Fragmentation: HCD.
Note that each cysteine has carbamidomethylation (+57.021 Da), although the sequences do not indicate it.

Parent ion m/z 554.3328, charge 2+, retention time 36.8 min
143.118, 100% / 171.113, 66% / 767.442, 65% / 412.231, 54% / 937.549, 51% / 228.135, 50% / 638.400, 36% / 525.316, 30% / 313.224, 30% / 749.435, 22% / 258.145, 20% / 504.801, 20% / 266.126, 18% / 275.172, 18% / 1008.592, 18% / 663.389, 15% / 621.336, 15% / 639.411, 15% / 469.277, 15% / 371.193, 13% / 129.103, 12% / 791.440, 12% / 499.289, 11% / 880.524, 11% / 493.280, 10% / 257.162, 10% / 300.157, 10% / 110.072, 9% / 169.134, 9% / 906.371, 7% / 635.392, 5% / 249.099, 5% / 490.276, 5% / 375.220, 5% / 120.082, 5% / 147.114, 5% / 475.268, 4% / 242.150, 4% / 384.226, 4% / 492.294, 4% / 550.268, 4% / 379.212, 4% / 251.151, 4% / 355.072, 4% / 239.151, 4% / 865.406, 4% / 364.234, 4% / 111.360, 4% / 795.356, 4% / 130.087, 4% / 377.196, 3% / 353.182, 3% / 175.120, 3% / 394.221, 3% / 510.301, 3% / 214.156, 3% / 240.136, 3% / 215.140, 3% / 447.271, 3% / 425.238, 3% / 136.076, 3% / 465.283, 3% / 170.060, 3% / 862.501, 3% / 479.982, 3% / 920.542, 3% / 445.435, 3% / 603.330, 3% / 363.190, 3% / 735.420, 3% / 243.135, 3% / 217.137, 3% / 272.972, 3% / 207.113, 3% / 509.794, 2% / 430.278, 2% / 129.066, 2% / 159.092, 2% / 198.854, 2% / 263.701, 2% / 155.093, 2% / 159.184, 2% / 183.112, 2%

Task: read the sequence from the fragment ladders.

The precursor appears at m/z 554.3328 with charge 2+; its neutral mass is 1106.651 Da.

Take water plus a proton (19.018) as the start and read the y series from the C-terminus:
y1 147.114: +128.096 = K
y2 275.172: +128.058 = Q
y3 412.231: +137.059 = H
y4 525.316: +113.085 = L/I
y5 638.400: +113.084 = L/I
y6 767.442: +129.042 = E
y7 880.524: +113.082 = L/I
y8 937.549: +57.025 = G
y9 1008.592: +71.043 = A
Delta (MH+ - last y): 99.07 = V

b series read N-terminus first; origin at a proton (1.007):
b2 171.113: +170.106 = a gap that could be A + V, or G + L/I
b3 228.135: +57.022 = G

Calculated mass 1106.645 Da; matched peptide VAGIELLHQK. Telling L from I takes more than these masses.

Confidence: near certain
Identified fragments: 147.114: y1 | 275.172: y2 | 412.231: y3 | 525.316: y4 | 638.400: y5 | 767.442: y6 | 384.226: y6 2+ | 880.524: y7 | 937.549: y8 | 469.277: y8 2+ | 1008.592: y9 | 504.801: y9 2+ | 171.113: b2 | 228.135: b3 | 129.103: y1-H2O | 130.087: y1-NH3 | 257.162: y2-H2O | 258.145: y2-NH3 | 394.221: y3-H2O | 749.435: y6-H2O | 375.220: y6-H2O 2+ | 143.118: a2 | 129.066: AG internal | 215.140: IE-CO internal | 242.150: AGI internal | 243.135: IE internal | 251.151: LH internal | 266.126: HQ internal | 300.157: GIE internal | 364.234: LLH internal | 371.193: AGIE internal | 379.212: LHQ internal | 492.294: LLHQ internal | 493.280: ELLH internal | 110.072: H immonium